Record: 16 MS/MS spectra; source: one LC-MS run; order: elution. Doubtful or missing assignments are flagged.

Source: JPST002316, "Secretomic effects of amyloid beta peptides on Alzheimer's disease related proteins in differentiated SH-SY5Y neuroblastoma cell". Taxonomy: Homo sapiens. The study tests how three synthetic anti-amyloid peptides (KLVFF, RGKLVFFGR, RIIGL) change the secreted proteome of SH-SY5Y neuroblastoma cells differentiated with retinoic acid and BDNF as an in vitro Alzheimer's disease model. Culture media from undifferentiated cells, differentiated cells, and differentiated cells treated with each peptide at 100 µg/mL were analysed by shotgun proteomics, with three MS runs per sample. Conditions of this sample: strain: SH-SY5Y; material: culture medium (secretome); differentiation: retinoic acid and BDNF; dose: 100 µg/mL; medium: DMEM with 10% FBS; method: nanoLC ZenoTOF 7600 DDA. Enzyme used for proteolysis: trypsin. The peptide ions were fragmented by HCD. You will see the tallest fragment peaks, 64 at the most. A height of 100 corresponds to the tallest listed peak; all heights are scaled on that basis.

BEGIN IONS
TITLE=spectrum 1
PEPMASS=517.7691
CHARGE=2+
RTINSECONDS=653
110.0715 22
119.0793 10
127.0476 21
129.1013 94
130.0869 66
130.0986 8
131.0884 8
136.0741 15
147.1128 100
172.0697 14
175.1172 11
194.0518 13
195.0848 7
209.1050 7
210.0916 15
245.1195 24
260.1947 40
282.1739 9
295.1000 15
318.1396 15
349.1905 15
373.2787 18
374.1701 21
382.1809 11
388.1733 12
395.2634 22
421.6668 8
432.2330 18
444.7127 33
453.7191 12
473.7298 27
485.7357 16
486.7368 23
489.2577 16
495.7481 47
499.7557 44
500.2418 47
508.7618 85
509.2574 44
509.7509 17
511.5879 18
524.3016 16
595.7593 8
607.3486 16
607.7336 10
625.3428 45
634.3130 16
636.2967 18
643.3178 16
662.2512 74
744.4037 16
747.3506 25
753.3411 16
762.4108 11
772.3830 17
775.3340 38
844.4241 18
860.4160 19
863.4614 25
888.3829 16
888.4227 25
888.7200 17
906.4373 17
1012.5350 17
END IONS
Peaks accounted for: 147.1128 = y1, 129.1013 = y1-H2O, 508.7618 = precursor-H2O++, 662.2512 = b6, 130.0869 = y1-NH3, 625.3428 = y5, 509.2574 = precursor-NH3++, 260.1947 = y2, 775.3340 = b7, 444.7127 = b8++, 888.4227 = b8, 863.4614 = y7, 110.0715 = H immonium, 373.2787 = y3, 432.2330 = y7++, 489.2577 = y8++, 524.3016 = y4, 607.3486 = y5-H2O, 744.4037 = y6-H2O, 172.0697 = b2, 388.1733 = b7++, 762.4108 = y6, 131.0884 = y1-NH3 iso1
Leading candidate: GNTHTEILK and a sodium ion in place of a proton (+21.982 Da), position not fixed by the fragments 0.90

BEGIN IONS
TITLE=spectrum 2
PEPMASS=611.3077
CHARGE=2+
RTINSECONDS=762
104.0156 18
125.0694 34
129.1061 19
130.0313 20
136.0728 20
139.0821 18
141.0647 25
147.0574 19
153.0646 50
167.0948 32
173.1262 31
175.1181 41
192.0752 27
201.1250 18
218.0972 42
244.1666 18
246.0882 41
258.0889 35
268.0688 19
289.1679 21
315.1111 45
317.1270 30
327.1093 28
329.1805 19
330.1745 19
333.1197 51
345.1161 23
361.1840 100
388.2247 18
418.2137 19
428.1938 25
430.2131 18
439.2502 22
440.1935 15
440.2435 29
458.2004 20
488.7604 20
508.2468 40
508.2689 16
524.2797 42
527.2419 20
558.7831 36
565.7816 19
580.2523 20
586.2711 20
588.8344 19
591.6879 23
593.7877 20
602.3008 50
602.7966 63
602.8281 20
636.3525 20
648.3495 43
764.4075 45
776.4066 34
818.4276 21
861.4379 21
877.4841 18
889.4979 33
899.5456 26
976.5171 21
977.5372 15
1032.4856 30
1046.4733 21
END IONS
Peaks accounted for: 361.1840 = y3, 602.7966 = precursor-NH3++, 602.3008 = precursor-H2O++, 764.4075 = y6, 175.1181 = y1, 508.2468 = y4, 258.0889 = b2, 317.1270 = a3, 327.1093 = b3-H2O, 345.1161 = b3, 439.2502 = y7++, 861.4379 = b7, 458.2004 = b4, 636.3525 = y5, 586.2711 = b5, 329.1805 = int. SLQ, 430.2131 = a4, 877.4841 = y7, 440.1935 = b4-H2O
Leading candidate: [Delta:H(2)C(2)]-C[Carbamidomethyl]ASLQKFGER 0.40 or [Delta:H(2)C(2)]-C[Carbamidomethyl]ASIQKFGER 0.40

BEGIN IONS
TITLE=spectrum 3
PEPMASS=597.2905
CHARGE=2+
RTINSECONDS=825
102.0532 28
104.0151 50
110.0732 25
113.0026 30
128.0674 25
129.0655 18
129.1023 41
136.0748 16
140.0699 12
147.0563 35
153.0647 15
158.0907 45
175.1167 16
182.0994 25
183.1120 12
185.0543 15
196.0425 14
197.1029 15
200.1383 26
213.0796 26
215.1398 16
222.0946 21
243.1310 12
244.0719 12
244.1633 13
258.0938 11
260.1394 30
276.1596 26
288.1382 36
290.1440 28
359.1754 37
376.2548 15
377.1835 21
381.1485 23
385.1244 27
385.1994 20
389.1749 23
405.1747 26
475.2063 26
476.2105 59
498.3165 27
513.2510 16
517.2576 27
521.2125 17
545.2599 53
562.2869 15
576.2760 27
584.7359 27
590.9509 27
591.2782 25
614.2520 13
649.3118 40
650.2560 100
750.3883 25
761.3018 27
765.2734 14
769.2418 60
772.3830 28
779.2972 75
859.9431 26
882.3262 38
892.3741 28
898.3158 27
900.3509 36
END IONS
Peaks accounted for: 545.2599 = b4, 129.1023 = y1-H2O, 649.3118 = y6, 359.1754 = b3, 288.1382 = b2, 147.0563 = a1, 260.1394 = a2, 517.2576 = a4, 200.1383 = y2-H2O, 562.2869 = y5
Leading candidate: C[Propionamide]LAWSSEQAK 0.40

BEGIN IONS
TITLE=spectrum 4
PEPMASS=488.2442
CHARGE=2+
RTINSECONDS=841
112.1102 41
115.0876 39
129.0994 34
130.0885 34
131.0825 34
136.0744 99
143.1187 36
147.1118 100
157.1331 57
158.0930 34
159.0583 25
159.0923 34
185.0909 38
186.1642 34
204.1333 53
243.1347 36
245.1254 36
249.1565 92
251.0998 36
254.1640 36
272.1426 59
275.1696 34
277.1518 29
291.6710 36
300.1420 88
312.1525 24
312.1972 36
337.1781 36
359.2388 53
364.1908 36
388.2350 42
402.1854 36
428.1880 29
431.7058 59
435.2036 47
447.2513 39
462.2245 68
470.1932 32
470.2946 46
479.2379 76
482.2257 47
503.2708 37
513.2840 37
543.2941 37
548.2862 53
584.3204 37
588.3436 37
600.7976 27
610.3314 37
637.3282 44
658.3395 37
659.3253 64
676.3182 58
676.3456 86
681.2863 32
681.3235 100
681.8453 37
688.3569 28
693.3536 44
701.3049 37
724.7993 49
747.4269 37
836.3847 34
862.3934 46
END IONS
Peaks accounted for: 147.1118 = y1, 300.1420 = b2, 676.3456 = y6, 479.2379 = precursor-H2O++, 659.3253 = y6-NH3, 272.1426 = a2, 204.1333 = y2, 548.2862 = y5, 435.2036 = y4, 112.1102 = a1, 701.3049 = b5, 130.0885 = y1-NH3, 275.1696 = y3, 836.3847 = y7, 428.1880 = b3
Leading candidate: [Delta:H(2)C(2)]-LC[Carbamidomethyl]QLC[Carbamidomethyl]AGK 0.90

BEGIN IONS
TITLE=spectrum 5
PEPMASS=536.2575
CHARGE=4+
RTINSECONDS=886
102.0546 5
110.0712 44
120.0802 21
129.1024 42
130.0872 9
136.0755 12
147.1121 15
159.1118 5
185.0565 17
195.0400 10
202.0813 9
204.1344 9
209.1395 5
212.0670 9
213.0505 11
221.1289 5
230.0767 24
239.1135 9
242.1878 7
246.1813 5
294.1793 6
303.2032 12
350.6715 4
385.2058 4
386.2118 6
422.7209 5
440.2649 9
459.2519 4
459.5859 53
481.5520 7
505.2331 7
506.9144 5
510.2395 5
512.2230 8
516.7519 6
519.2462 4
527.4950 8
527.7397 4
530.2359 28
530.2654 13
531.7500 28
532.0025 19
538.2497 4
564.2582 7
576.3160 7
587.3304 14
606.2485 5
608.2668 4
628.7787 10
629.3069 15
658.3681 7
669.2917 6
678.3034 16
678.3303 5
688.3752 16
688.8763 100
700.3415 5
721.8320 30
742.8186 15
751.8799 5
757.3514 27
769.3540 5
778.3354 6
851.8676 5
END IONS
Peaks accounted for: 110.0712 = H immonium, 129.1024 = y1-H2O, 721.8320 = y14++, 530.2359 = b5, 531.7500 = precursor-H2O++++, 757.3514 = y15++, 120.0802 = F immonium, 532.0025 = precursor-NH3++++, 678.3034 = b14++, 147.1121 = y1, 742.8186 = b15++, 629.3069 = b6, 587.3304 = y5, 303.2032 = y3, 628.7787 = y12++, 440.2649 = y4, 239.1135 = b2, 204.1344 = y2, 130.0872 = y1-NH3, 512.2230 = b5-H2O, 481.5520 = y14+++, 658.3681 = y6, 505.2331 = y15+++, 778.3354 = b16++, 669.2917 = b14-H2O++, 102.0546 = E immonium, 422.7209 = y8++, 700.3415 = b7, 510.2395 = b10-H2O++, 769.3540 = b8-H2O, 851.8676 = b17++, 385.2058 = y7-H2O++, 538.2497 = y16+++, 350.6715 = b7++, 519.2462 = b10++
Leading candidate: HTFSGVASVESSSGEAFHVGK and a sodium ion in place of a proton (+21.982 Da), position not fixed by the fragments 0.90

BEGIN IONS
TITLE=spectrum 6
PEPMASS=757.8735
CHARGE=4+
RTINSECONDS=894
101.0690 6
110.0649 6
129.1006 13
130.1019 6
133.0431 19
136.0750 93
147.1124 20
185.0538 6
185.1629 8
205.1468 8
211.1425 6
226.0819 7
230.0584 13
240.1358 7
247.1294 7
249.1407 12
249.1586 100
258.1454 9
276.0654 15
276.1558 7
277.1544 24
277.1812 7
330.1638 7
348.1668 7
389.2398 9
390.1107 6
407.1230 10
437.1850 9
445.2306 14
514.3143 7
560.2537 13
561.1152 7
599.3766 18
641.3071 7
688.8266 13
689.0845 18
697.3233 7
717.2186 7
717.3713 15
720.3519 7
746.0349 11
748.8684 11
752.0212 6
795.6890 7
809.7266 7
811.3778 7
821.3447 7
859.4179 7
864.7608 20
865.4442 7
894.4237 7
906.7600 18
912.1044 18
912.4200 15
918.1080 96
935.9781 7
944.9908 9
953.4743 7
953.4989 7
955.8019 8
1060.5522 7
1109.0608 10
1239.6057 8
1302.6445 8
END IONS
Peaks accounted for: 249.1586 = a2, 918.1080 = y22+++, 136.0750 = Y immonium, 277.1544 = b2, 864.7608 = y21+++, 147.1124 = y1, 133.0431 = C(cam) immonium, 599.3766 = y5, 717.3713 = y11++, 688.8266 = y22++++, 258.1454 = y2-H2O, 944.9908 = y15-NH3++, 389.2398 = y3, 437.1850 = b3, 955.8019 = y23+++, 276.1558 = y2, 953.4989 = y15++, 211.1425 = int. PL
Leading candidate: YIC[Carbamidomethyl]ENQDSISSK[Carbamidomethyl]LKEC[Carbamidomethyl]C[Carbamidomethyl]EKPLLEK 0.15 or YIC[Carbamidomethyl]ENQDSISSKLKEC[Carbamidomethyl]C[Carbamidomethyl]EK[Carbamidomethyl]PLLEK 0.05 or YIC[Carbamidomethyl]ENQDSISSKLK[Carbamidomethyl]EC[Carbamidomethyl]C[Carbamidomethyl]EKPLLEK 0.05 or YIC[Carbamidomethyl]ENQDSISSKLKEC[Carbamidomethyl]C[Carbamidomethyl]E[Carbamidomethyl]KPLLEK 0.05

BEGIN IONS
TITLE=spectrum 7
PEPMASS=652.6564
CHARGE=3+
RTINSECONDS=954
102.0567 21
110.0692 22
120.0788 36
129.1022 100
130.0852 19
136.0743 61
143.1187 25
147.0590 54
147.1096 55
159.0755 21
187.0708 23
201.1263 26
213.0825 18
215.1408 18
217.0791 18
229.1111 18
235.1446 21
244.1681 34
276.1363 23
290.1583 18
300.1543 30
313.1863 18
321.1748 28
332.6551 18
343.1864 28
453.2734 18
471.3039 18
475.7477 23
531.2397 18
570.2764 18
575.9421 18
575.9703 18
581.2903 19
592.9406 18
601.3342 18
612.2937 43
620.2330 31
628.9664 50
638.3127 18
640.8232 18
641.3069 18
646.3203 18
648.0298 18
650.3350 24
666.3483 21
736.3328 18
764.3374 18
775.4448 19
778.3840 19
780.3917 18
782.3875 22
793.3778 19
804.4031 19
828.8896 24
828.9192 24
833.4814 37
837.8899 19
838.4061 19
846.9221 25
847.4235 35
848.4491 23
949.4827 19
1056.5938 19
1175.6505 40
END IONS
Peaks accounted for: 129.1022 = y1-H2O, 136.0743 = Y immonium, 628.9664 = y16+++, 300.1543 = b3, 321.1748 = y3, 650.3350 = y6, 828.8896 = y14++, 187.0708 = b2, 159.0755 = a2, 130.0852 = y1-NH3, 775.4448 = b7, 778.3840 = y7, 793.3778 = y13++, 949.4827 = b8
Leading candidate: ADLAKYIC[Propionamide]DNQDTISSK 0.75

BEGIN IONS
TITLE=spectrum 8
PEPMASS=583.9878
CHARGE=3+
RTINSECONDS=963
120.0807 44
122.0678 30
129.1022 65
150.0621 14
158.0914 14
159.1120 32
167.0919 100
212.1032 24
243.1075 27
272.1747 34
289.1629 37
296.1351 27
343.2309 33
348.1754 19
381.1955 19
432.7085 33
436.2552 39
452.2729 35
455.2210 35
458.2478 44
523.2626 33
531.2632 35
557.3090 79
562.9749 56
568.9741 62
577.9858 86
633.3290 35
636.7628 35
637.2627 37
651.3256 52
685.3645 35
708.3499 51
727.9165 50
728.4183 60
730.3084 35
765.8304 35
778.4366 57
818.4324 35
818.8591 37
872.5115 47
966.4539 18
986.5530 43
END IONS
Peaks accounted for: 167.0919 = a1, 577.9858 = precursor-H2O+++, 557.3090 = y4, 728.4183 = y12++ iso1, 778.4366 = y13++, 651.3256 = b5, 727.9165 = y12++, 458.2478 = y3, 986.5530 = y8, 436.2552 = y7++, 272.1747 = y2, 523.2626 = b4, 296.1351 = b2, 966.4539 = b8, 158.0914 = y1-NH3
Leading candidate: H[Carbamidomethyl]TLNQIDSVKVWPR 0.70 or [Carbamidomethyl]-HTLNQIDSVKVWPR 0.15

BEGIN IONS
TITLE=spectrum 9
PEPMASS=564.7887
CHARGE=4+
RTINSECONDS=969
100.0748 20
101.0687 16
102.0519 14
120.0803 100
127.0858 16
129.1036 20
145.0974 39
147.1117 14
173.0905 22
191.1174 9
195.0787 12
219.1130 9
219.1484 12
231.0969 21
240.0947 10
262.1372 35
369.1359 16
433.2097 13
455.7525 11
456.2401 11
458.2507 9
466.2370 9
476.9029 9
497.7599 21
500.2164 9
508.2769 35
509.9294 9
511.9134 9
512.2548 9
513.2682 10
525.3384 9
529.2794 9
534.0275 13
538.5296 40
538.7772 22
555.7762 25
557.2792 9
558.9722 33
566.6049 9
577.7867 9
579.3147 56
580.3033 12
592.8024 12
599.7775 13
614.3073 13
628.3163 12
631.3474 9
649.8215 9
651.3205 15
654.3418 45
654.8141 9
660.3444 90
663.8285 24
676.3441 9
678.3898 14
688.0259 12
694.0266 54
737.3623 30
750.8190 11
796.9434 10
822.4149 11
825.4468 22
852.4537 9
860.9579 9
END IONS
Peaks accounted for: 120.0803 = F immonium, 579.3147 = y5, 145.0974 = a2, 262.1372 = y2, 508.2769 = y4, 825.4468 = y7, 173.0905 = b2, 678.3898 = y6, 147.1117 = y1, 433.2097 = int. AFVD, 529.2794 = b9++, 649.8215 = y11++
Leading candidate: ATEEQLK[Carbamidomethyl]TVMENFVAFVDK 0.25 or ATEE[Carbamidomethyl]QLKTVMENFVAFVDK 0.20 or ATE[Carbamidomethyl]EQLKTVMENFVAFVDK 0.20

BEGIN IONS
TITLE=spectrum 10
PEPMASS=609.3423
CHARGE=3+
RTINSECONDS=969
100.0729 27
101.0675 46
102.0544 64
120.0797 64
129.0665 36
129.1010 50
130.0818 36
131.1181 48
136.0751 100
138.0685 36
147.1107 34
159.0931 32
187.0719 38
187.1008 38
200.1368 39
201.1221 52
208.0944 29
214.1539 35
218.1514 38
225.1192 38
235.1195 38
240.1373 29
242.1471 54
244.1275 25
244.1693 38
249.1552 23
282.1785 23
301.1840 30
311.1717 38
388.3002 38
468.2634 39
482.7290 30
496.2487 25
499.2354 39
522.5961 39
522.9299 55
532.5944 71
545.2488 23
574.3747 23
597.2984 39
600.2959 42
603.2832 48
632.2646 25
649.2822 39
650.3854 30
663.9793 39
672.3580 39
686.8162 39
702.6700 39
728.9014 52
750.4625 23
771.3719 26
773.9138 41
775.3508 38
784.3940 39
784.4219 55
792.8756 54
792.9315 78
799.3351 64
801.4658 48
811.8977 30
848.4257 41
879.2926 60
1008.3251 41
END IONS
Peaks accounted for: 792.9315 = y13++, 102.0544 = E immonium, 784.4219 = y7-NH3, 242.1471 = b2, 201.1221 = y2-NH3, 728.9014 = y12++, 129.1010 = y1-H2O, 200.1368 = y2-H2O, 672.3580 = y11++, 218.1514 = y2, 225.1192 = b2-NH3, 214.1539 = a2, 147.1107 = y1
Leading candidate: LQQLEDK[Carbamidomethyl]LNNELLAK 0.15 or LQQLE[Carbamidomethyl]DKLNNELLAK 0.10 or LQQLED[Carbamidomethyl]KLNNELLAK 0.05 or LQQLEDKLNNE[Carbamidomethyl]LLAK 0.05

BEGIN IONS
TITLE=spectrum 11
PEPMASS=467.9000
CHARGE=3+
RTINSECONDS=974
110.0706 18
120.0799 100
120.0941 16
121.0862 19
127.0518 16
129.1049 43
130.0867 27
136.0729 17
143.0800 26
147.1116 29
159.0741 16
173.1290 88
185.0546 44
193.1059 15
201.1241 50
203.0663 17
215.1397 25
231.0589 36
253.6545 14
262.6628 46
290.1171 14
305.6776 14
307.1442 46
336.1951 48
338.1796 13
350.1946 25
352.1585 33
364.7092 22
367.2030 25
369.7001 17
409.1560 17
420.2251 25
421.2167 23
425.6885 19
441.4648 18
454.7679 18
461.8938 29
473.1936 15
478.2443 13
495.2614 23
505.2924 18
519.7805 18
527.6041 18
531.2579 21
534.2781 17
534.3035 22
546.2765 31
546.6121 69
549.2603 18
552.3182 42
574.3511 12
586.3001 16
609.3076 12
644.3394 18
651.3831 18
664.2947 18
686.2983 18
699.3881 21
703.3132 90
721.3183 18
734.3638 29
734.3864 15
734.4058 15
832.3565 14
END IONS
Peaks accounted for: 120.0799 = F immonium, 703.3132 = y6, 173.1290 = a2, 201.1241 = b2, 307.1442 = y2, 552.3182 = b5, 352.1585 = y6++, 461.8938 = precursor-H2O+++, 147.1116 = y1, 130.0867 = y1-NH3, 420.2251 = y3, 215.1397 = int. TL, 350.1946 = b6++, 421.2167 = b4-H2O, 534.3035 = b5-H2O, 531.2579 = y4, 699.3881 = b6, 425.6885 = y7++, 110.0706 = H immonium, 369.7001 = b7-H2O++, 290.1171 = y2-NH3, 832.3565 = y7-H2O, 338.1796 = b3
Leading candidate: SLHTLFGDE[Dehydrated]LC[Carbamidomethyl]K 0.40 or SLHTLFGD[Dehydrated]ELC[Carbamidomethyl]K 0.25 or SLHT[Dehydrated]LFGDELC[Carbamidomethyl]K 0.15

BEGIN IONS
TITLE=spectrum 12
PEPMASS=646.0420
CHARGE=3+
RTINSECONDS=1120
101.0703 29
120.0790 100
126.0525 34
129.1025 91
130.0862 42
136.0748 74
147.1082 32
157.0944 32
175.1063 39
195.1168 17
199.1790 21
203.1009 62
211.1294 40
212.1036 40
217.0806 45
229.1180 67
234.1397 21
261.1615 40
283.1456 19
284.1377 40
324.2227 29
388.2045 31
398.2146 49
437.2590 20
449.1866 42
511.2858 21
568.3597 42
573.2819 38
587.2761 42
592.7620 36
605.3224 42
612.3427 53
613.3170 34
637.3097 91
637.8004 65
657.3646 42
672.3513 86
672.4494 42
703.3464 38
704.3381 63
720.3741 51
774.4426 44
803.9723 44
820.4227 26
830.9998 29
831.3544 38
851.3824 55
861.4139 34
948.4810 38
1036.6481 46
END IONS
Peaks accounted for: 129.1025 = y1-H2O, 672.3513 = y6, 612.3427 = y11++, 1036.6481 = b9, 774.4426 = b14++, 130.0862 = y1-NH3, 568.3597 = b10++
Leading candidate: KDT[Formyl]VIKPLLVEPEGLEK 0.25 or K[Formyl]DTVIKPLLVEPEGLEK 0.05

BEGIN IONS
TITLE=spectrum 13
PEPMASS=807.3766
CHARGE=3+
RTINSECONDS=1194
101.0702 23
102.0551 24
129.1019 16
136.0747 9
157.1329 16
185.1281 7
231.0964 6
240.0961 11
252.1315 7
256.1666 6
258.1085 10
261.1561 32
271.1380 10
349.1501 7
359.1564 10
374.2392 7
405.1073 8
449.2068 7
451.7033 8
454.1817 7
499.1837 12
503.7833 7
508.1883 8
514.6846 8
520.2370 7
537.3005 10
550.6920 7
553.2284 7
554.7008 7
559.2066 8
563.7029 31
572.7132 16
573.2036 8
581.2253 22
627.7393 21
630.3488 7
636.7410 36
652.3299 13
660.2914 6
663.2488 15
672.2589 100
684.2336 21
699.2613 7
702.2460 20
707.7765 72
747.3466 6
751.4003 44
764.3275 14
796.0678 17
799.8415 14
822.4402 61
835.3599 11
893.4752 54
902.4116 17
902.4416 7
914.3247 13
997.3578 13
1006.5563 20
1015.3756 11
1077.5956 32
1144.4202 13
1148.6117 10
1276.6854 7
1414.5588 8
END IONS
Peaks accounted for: none made
Leading candidate: no confident match

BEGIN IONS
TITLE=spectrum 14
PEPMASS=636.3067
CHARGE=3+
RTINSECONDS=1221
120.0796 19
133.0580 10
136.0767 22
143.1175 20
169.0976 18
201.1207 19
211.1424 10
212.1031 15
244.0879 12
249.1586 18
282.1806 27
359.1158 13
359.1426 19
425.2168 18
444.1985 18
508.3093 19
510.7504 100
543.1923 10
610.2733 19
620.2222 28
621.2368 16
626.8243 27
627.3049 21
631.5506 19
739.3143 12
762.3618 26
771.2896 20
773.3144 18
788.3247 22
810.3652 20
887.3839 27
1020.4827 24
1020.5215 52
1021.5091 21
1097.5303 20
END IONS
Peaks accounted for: 510.7504 = y8++, 620.2222 = b5, 887.3839 = b8, 282.1806 = int. PLA, 1020.4827 = y8, 788.3247 = b7, 810.3652 = y6, 1097.5303 = b10, 771.2896 = b7-NH3, 120.0796 = F immonium, 610.2733 = y4, 169.0976 = int. PA, 212.1031 = int. NP, 359.1158 = b3, 244.0879 = b2, 739.3143 = y5, 211.1424 = int. PL
Leading candidate: DQDFNPAVPLAENFC[Carbamidomethyl]R[Methyl] 0.30 or DQDFNPAVPLAE[Methyl]NFC[Carbamidomethyl]R 0.10

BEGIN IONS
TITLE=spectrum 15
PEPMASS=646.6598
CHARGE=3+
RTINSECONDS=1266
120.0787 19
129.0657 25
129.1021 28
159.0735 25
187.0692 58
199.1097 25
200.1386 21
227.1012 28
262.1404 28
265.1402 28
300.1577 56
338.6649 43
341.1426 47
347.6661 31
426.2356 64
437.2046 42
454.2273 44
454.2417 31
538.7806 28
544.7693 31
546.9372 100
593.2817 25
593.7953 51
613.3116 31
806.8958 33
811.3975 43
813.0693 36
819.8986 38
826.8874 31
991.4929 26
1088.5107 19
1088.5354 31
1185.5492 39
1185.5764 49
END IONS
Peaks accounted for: 546.9372 = y15+++, 187.0692 = b2, 300.1577 = b3, 1185.5764 = y11, 454.2273 = int. IPEN, 811.3975 = y15-NH3++, 819.8986 = y15++, 544.7693 = y10++, 1088.5354 = y10, 129.1021 = y1-H2O, 262.1404 = y2, 991.4929 = y9, 159.0735 = a2, 593.2817 = y11++, 120.0787 = F immonium
Leading candidate: DAIPENLPPLT[Dehydrated]ADFAEDK 0.20 or DAIPENLPPLTADFAE[Dehydrated]DK 0.10 or DAIPENLPPLTAD[Dehydrated]FAEDK 0.05

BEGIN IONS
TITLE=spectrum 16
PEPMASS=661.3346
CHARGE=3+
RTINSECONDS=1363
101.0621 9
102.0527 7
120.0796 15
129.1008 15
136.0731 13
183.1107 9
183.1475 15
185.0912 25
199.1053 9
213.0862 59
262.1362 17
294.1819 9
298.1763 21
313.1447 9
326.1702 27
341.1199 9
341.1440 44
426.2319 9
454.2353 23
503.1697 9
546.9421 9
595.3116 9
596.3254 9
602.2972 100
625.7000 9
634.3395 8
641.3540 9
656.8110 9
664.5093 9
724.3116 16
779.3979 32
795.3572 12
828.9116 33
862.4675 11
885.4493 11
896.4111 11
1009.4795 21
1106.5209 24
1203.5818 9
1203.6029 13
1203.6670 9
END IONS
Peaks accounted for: 602.2972 = y11++, 213.0862 = b2, 341.1440 = int. PEN, 828.9116 = y15++, 779.3979 = b7, 326.1702 = b3, 185.0912 = a2, 1106.5209 = y10, 298.1763 = a3, 1009.4795 = y9, 262.1362 = y2, 724.3116 = y6, 120.0796 = F immonium, 129.1008 = y1-H2O, 795.3572 = y7, 885.4493 = y16++, 896.4111 = y8, 595.3116 = int. PPLTAD, 1203.5818 = y11
Leading candidate: [Delta:H(2)C(2)]-DAIPENLPPLTADFAEDK 0.85